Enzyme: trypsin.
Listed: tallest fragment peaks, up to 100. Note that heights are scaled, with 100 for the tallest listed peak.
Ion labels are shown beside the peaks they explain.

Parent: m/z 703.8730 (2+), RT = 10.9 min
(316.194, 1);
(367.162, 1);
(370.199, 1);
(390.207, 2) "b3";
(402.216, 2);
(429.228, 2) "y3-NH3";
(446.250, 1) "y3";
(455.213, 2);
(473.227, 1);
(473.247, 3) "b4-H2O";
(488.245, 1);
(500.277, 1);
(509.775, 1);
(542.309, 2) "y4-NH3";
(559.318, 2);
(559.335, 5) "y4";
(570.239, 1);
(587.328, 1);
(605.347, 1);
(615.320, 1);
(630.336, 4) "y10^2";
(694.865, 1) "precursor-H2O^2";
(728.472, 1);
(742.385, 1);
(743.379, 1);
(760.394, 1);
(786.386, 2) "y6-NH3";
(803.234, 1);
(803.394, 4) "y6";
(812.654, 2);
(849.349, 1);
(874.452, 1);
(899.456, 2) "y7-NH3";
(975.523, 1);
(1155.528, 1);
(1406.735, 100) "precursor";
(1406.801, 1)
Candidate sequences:
1) FLETLEDIRDR | 99%
PTMs: none | Monoisotopic mass: 1405.7201 Da | Precursor error: +8.0 ppm | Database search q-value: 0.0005 | Precursor neutral mass: 1405.731 Da | Order taken from the database: L2-E3, T4-L5, E6-D7, R9-R11